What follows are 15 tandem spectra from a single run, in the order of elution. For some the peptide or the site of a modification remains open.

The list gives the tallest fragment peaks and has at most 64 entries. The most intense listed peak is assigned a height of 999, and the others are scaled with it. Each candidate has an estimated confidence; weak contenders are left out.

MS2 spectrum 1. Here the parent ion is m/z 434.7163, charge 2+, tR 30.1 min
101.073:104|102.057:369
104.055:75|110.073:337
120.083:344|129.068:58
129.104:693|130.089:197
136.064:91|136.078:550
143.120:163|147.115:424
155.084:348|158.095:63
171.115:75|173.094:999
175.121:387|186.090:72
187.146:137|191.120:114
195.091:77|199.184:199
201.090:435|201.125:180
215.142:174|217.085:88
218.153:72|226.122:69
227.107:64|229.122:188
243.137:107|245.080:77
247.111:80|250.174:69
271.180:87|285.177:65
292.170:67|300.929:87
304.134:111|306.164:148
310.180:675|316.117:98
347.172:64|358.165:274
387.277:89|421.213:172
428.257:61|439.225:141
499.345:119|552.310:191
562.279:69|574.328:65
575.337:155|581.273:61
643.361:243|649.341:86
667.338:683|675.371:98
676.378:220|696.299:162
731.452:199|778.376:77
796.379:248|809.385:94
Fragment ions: imm. E at 102.057, y1-H2O at 129.104, y1-NH3 at 130.089, imm. Y at 136.078, y1 at 147.115, a2 at 173.094, b2 at 201.090, y2-H2O at 292.170, y2 at 310.180, b3 at 316.117, internal EDL at 358.165, y3-H2O at 421.213, y3 at 439.225, y4 at 552.310, y5 at 667.338, y6-H2O at 778.376, y6 at 796.379
Top candidate: AEDLEYK via the M+1 peak 0.99

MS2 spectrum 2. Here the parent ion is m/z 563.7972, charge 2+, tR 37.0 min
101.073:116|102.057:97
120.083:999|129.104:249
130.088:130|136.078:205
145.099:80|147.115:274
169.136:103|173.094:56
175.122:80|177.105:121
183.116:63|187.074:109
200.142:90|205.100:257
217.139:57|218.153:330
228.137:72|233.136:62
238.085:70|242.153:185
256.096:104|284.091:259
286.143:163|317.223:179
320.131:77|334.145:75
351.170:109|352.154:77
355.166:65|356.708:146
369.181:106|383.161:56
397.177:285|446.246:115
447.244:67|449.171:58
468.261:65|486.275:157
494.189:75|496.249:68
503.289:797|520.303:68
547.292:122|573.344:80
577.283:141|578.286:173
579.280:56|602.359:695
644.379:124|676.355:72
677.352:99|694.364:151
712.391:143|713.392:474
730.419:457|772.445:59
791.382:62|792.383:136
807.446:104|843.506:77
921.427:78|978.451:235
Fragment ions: imm. Q at 101.073, imm. E at 102.057, y1-H2O at 129.104, y1-NH3 at 130.088, y1 at 147.115, internal GE at 187.074, y2-H2O at 200.142, y2 at 218.153, internal QV at 228.137, internal IQ at 242.153, a3 at 256.096, b3 at 284.091, internal VGE at 286.143, y3 at 317.223, y7-H2O++ at 356.708, a4 at 369.181, b4 at 397.177, y5 at 503.289, y6 at 602.359, y7-NH3 at 713.392, y7 at 730.419, y8 at 843.506
Top candidate: N(-nh3)GEIQVGEVAK 0.70

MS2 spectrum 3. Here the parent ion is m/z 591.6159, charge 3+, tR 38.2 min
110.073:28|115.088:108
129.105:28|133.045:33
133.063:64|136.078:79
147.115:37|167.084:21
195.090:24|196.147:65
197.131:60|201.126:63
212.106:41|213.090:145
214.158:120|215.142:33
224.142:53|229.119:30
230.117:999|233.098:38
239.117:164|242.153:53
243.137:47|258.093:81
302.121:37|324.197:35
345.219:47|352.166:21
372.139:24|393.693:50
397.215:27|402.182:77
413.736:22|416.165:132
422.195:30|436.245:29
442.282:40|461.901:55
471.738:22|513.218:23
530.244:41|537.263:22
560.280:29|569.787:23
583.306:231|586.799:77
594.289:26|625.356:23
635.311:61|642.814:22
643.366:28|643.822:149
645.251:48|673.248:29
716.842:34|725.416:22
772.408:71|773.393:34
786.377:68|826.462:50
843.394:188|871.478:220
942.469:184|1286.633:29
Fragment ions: imm. H at 110.073, imm. C(cam) at 133.045, y1 at 133.063, imm. Y at 136.078, internal VP at 197.131, internal EV-CO at 201.126, y2-H2O at 212.106, y2-NH3 at 213.090, internal LE-CO at 215.142, internal EV at 229.119, y2 at 230.117, b2 at 239.117, internal LE at 243.137, internal PC(cam) at 258.093, internal PGM(ox) at 302.121, y3-H2O at 372.139, b3 at 402.182, internal PGM(ox)N at 416.165, b7++ at 436.245, internal PGM(ox)NP at 513.218, b10++ at 586.799, b5-H2O at 625.356, b11-NH3++ at 635.311, b5 at 643.366, b11++ at 643.822, internal PGM(ox)NPC(cam) at 673.248, b6 at 772.408, b7 at 871.478, b11 at 1286.633
Top candidate: THYKLEVPGM(ox)NPC(cam)PN 0.85 or THYKLEVP(ox)GMNPC(cam)PN 0.10
The fragments leave the site open.

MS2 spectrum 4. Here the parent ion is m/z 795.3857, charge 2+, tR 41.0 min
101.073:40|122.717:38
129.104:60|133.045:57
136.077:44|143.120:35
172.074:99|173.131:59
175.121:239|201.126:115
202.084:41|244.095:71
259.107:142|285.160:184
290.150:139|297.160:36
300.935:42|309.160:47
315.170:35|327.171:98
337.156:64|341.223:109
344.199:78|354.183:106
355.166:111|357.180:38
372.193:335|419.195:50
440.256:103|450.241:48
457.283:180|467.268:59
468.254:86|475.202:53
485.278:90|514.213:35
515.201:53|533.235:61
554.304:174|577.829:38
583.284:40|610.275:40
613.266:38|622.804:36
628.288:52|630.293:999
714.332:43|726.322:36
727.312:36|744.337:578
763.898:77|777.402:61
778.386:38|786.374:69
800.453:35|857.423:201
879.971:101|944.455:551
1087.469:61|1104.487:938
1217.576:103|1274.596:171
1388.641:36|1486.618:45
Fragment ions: imm. C(cam) at 133.045, internal NG at 172.074, a2 at 173.131, y1 at 175.121, b2 at 201.126, internal SN at 202.084, internal NE at 244.095, internal SNG at 259.107, internal NGL at 285.160, y2 at 290.150, b3-H2O at 297.160, b3 at 315.170, a4 at 344.199, b4-H2O at 354.183, b4-NH3 at 355.166, b4 at 372.193, y3 at 419.195, a5 at 457.283, b5-H2O at 467.268, b5-NH3 at 468.254, internal C(cam)SLN at 475.202, b5 at 485.278, y4 at 533.235, y5-NH3 at 613.266, b6-NH3 at 628.288, y5 at 630.293, b7-H2O at 714.332, y6-H2O at 726.322, y6-NH3 at 727.312, y6 at 744.337, parent-NH3++ at 786.374, y7 at 857.423, y8 at 944.455, y9-NH3 at 1087.469, y9 at 1104.487, y10 at 1217.576, y11 at 1274.596, y12 at 1388.641
Top candidate: LSNGLC(cam)SLNPNEDR via the M+1 peak 0.99

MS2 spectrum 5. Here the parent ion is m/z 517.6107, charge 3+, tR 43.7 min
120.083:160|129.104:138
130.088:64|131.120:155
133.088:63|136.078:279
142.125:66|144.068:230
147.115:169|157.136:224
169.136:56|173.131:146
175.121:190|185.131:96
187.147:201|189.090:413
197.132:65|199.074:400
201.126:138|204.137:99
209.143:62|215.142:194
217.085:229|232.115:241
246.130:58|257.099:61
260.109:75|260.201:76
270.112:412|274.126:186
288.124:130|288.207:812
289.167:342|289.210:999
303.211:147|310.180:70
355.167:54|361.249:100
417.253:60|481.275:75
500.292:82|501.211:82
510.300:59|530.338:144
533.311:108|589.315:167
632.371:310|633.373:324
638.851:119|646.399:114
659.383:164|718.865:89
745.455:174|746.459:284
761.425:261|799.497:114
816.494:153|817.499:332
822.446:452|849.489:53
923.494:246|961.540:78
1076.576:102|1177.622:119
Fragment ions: y1 at 175.121, a2 at 246.130, b2 at 274.126, y8++ at 481.275, y4 at 533.311, y10++ at 589.315, y11++ at 638.851, y5 at 646.399, y12++ at 718.865, y6 at 761.425, y8 at 961.540, y9 at 1076.576, y10 at 1177.622
Top candidate: IC(cam)VTDSIDLTEKR via the M+1 peak 0.99

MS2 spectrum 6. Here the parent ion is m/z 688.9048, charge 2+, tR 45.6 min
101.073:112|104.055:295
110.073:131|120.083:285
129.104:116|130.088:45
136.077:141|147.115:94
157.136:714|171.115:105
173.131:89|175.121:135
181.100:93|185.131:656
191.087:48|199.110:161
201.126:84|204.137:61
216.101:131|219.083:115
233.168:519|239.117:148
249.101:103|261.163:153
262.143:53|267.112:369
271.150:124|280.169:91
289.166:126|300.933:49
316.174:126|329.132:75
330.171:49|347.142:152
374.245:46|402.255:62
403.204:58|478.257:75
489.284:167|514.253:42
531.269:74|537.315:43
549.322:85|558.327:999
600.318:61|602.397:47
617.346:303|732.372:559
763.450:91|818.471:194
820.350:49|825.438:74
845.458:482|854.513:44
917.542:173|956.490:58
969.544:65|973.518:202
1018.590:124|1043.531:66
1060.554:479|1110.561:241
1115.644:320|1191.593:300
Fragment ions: imm. F at 120.083, y1-H2O at 129.104, y1-NH3 at 130.088, y1 at 147.115, a2 at 233.168, b2 at 261.163, y2 at 262.143, internal PTVSE at 514.253, b10-NH3++ at 549.322, y5 at 602.397, y7 at 818.471, y8 at 917.542, y9 at 1018.590, y10 at 1115.644
Top candidate: FLPTVSEVKLDK via the M+1 peak 0.95

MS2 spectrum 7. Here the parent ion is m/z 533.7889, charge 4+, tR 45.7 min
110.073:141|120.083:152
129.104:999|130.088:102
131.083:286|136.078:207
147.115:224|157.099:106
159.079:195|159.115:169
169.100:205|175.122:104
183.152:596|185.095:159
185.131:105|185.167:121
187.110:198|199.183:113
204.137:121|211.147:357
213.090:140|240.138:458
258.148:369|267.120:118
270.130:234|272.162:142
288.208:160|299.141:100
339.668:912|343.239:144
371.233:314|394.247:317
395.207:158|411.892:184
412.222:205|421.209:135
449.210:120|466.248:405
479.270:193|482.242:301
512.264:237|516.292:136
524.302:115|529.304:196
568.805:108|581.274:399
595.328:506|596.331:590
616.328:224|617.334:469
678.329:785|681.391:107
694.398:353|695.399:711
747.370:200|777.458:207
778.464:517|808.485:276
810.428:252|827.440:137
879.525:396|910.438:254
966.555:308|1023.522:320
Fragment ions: imm. H at 110.073, imm. F at 120.083, y1-H2O at 129.104, y1-NH3 at 130.088, imm. Y at 136.078, y1 at 147.115, y2-NH3 at 187.110, y2 at 204.137, b2-NH3 at 211.147, y5++ at 240.138, internal PSN at 299.141, y11+++ at 411.892, y11+++ iso1 at 412.222, y5 at 479.270, y9++ at 512.264, b5 at 529.304, y10++ at 568.805, y6 at 616.328, y11++ at 617.334, y7 at 747.370, b8 at 827.440, y8 at 910.438, y9 at 1023.522
Top candidate: VKEATPSNAPILYMHGAFGK via the M+1 peak 0.99

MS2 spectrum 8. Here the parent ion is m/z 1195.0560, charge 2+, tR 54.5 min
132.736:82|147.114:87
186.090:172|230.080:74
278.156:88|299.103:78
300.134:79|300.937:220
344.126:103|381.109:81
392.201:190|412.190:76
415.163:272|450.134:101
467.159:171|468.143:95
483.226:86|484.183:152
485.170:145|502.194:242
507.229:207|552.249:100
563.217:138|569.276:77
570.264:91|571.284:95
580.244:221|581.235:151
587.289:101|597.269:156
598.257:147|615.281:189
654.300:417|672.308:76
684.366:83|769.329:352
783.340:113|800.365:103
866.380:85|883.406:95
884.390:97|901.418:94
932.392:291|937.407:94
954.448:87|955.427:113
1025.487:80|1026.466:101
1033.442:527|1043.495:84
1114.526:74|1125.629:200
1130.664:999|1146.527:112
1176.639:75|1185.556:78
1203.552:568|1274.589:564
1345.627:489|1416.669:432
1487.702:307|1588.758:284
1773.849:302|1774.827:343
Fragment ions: y1 at 147.114, b2 at 186.090, internal ND at 230.080, y2 at 278.156, b3 at 300.134, internal NND at 344.126, y3 at 392.201, b4 at 415.163, b5-H2O at 484.183, b5-NH3 at 485.170, b5 at 502.194, y4 at 507.229, a6 at 587.289, b6-H2O at 597.269, b6-NH3 at 598.257, b6 at 615.281, y5 at 654.300, b7 at 672.308, y6 at 769.329, b8-NH3 at 783.340, b8 at 800.365, b9-H2O at 883.406, b9-NH3 at 884.390, b9 at 901.418, y7 at 932.392, b10-H2O at 954.448, b10-NH3 at 955.427, b11-H2O at 1025.487, b11-NH3 at 1026.466, y8 at 1033.442, b11 at 1043.495, b12 at 1114.526, y9 at 1146.527, b13 at 1185.556, y10 at 1203.552, y11 at 1274.589, y12 at 1345.627, y13 at 1416.669, y14 at 1487.702, y15 at 1588.758, y17 at 1773.849
Top candidate: ANNDSIGQTAAAAGLTYDFDNMK via the M+1 peak 0.99

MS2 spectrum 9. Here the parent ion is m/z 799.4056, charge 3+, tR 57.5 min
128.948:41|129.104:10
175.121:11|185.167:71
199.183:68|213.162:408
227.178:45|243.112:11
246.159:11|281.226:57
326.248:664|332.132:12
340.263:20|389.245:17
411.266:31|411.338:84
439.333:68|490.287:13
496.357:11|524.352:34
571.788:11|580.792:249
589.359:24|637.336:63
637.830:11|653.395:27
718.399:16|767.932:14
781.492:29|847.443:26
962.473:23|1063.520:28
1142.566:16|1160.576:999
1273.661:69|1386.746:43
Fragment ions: none
Top candidate: none found

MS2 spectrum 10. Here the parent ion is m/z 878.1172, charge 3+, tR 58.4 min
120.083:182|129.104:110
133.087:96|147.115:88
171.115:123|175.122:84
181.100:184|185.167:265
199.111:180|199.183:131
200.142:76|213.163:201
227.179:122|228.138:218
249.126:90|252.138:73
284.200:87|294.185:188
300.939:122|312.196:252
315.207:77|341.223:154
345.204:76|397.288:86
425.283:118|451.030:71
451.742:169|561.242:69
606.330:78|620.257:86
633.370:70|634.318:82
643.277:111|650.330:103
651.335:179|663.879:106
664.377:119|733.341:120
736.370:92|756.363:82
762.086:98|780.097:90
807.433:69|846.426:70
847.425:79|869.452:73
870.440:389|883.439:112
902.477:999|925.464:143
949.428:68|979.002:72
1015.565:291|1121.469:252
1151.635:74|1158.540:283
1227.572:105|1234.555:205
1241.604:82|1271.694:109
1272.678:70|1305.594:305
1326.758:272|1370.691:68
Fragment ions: y1-H2O at 129.104, y1 at 147.115, internal PTI-H2O at 294.185, internal PTI at 312.196, internal PTIL at 425.283, y8++ at 451.742, b10++ at 561.242, b5 at 620.257, y5 at 633.370, y12++ at 663.879, y12++ iso1 at 664.377, b6 at 733.341, y8 at 902.477, b8 at 949.428, y9 at 1015.565, b10 at 1121.469, b11 at 1234.555, b12-CH4SO at 1241.604, b12 at 1305.594, y12 at 1326.758
Top candidate: ATM(ox)HYLSEN(deam)GIAPTILPGDMELLK via the M+1 peak 0.90

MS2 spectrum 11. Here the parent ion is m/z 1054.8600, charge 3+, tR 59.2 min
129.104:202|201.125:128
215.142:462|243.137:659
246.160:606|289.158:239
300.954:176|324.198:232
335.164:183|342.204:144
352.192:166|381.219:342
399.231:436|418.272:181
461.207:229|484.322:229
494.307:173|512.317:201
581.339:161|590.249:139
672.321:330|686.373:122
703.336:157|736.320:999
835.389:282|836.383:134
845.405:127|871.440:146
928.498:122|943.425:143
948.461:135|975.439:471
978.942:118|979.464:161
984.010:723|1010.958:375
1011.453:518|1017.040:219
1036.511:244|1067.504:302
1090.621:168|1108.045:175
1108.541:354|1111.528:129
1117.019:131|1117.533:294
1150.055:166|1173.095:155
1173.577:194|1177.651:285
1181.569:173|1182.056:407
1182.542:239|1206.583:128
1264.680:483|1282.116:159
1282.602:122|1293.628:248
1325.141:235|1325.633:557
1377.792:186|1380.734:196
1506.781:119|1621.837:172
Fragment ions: internal IS at 201.125, a2 at 215.142, b2 at 243.137, y2 at 246.160, b3-H2O at 324.198, b3 at 342.204, b4-H2O at 381.219, b4 at 399.231, a5 at 484.322, b5-H2O at 494.307, b5 at 512.317, b6-H2O at 581.339, y6-CH4SO at 672.321, b7 at 686.373, y6 at 736.320, y7 at 835.389, b9 at 928.498, y8 at 948.461, y17++ at 975.439, y18++ at 1010.958, y18++ iso1 at 1011.453, y19++ at 1067.504, y20-H2O++ at 1108.045, y20-NH3++ at 1108.541, y9 at 1111.528, y20++ at 1117.019, y21++ at 1181.569, y24++ at 1325.141, y24++ iso1 at 1325.633
Top candidate: ELVGISSLEVLAGNC(cam)QGANHYIVPM(ox)MDAR via the M+2 peak 0.50 or ELVGISSLEVLAGNC(cam)QGANHYIVPMM(ox)DAR via the M+2 peak 0.45
The fragments leave the site open.

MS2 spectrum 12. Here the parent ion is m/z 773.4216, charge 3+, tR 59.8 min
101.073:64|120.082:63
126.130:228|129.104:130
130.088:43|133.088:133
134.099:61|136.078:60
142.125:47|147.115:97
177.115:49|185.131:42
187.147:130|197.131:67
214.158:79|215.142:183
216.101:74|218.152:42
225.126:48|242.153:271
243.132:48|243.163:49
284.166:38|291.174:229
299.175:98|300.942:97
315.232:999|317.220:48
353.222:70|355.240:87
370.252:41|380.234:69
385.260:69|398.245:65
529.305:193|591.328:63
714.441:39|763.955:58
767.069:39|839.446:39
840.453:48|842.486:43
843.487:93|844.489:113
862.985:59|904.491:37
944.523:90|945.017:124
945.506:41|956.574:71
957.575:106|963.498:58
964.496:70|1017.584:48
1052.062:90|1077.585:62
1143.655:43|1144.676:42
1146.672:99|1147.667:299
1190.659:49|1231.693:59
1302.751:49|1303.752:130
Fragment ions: imm. Q at 101.073, y1-H2O at 129.104, y1-NH3 at 130.088, imm. Y at 136.078, y1 at 147.115, a2 at 187.147, b2-H2O at 197.131, b2 at 215.142, y2 at 218.152, b3-H2O at 284.166, y3 at 317.220, y5 at 529.305, y15++ at 862.985, y16++ at 944.523, y16++ iso1 at 945.017, b8 at 963.498, b8 iso1 at 964.496, y18++ at 1052.062
Top candidate: LTSQYEQLIQEVLKDPDVAK via the M+1 peak 0.85

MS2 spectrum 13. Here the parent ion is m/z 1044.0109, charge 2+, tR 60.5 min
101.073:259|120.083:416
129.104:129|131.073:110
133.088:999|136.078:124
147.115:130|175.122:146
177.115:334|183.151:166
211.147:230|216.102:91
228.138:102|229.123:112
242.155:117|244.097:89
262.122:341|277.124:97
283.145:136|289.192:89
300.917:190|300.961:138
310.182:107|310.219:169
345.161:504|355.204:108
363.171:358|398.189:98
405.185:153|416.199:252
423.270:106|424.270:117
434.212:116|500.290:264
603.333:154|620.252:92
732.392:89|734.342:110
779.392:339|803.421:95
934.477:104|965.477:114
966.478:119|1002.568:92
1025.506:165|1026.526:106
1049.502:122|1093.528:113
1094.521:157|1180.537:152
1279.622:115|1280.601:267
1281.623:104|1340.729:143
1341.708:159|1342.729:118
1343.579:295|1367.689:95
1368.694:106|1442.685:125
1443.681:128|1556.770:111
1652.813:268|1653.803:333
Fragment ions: imm. Q at 101.073, imm. F at 120.083, y1-H2O at 129.104, imm. Y at 136.078, y1 at 147.115, b2 at 262.122, y3 at 289.192, internal PIV at 310.219, b3-H2O at 345.161, b3 at 363.171, b4-H2O at 416.199, b4 at 434.212, y5 at 603.333, y7 at 803.421, y9 at 1049.502, y10 at 1180.537, y11 at 1343.579, y12 at 1442.685, y12 iso1 at 1443.681, y14 at 1652.813, y14 iso1 at 1653.803
Top candidate: FNTAPIVYMDMAEWQAAK via the M+1 peak 0.90

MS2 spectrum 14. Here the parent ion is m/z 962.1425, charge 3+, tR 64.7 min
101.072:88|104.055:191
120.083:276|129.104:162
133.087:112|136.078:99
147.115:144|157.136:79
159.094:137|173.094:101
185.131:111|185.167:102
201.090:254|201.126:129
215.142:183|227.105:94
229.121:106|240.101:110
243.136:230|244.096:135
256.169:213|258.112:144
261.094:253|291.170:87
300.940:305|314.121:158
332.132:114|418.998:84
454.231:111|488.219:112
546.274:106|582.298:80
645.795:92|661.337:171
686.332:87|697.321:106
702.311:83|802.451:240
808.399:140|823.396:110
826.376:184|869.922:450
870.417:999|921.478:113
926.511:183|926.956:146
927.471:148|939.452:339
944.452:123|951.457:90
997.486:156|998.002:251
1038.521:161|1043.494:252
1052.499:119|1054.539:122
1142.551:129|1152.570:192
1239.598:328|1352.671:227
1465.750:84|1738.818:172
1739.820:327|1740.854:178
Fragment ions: imm. Q at 101.072, imm. M at 104.055, imm. F at 120.083, y1-H2O at 129.104, y1 at 147.115, imm. W at 159.094, a2 at 173.094, b2 at 201.090, b3-H2O at 314.121, b3 at 332.132, y14++ at 870.417, y15++ at 926.956, y17++ at 998.002, y18++ at 1054.539, y14 at 1739.820
Top candidate: EAMEQWLAAIPEFNTVTHN(deam)EEFFK via the M+2 peak 0.55 or EAMEQWLAAIPEFN(deam)TVTHNEEFFK via the M+2 peak 0.05

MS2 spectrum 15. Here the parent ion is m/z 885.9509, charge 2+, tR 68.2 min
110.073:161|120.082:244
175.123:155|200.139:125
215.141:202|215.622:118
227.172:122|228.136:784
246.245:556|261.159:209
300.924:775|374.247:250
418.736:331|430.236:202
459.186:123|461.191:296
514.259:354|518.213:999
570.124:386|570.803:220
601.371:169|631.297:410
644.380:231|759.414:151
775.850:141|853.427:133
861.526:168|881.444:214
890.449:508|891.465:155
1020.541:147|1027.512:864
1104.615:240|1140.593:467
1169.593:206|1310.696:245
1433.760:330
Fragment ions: imm. H at 110.073, imm. F at 120.082, y1 at 175.123, b4 at 461.191, y8++ at 514.259, b5 at 518.213, y9++ at 570.803, b6 at 631.297, y5 at 644.380, y6 at 759.414, b8 at 881.444, y7 at 890.449, y8 at 1027.512, y9 at 1140.593, y11 at 1310.696
Top candidate: C(pyrocam)GFLGLLHMDVIQER 0.70

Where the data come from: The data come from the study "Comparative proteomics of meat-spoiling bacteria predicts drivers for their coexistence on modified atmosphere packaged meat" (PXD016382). Sample conditions: material: bacterial cells; medium: meat simulation medium; time: exponential growth phase. Cleavage enzyme: trypsin. The mass spectrometer used was Q Exactive HF-X, with HCD as the fragmentation method.